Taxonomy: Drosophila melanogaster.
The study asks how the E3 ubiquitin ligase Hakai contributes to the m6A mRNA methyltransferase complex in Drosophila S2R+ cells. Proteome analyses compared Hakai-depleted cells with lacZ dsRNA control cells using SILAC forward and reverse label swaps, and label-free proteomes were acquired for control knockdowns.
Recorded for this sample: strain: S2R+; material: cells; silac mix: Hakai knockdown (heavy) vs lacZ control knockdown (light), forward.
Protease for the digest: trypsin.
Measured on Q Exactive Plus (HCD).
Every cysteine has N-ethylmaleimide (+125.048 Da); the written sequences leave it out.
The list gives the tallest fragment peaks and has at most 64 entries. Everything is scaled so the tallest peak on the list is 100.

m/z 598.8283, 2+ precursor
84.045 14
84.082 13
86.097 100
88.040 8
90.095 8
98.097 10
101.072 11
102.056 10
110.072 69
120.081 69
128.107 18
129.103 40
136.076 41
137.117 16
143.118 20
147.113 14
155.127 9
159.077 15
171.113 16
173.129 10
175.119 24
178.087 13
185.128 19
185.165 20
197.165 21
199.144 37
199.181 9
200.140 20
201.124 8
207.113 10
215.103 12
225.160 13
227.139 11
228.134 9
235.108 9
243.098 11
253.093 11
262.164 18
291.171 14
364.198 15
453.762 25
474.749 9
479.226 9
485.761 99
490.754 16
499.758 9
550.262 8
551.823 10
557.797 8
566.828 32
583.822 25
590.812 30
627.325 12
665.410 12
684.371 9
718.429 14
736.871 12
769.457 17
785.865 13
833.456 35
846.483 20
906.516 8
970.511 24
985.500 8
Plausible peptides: {"(+26.02)-SLHDAIM(+15.99)IVR": "fair, 65%"}
Measured neutral mass: 1195.642 Da
Ions assigned: 86.097 (imm. L/I), 88.040 (imm. D), 110.072 (imm. H), 175.119 (y_1), 199.144 (a_2), 227.139 (b_2), 364.198 (b_3), 453.762 (y_8-CH4SO++), 479.226 (b_4), 485.761 (y_8++), 550.262 (b_5), 566.828 (p-CH4SO++), 718.429 (y_6), 769.457 (y_7-CH4SO), 833.456 (y_7), 906.516 (y_8-CH4SO), 970.511 (y_8)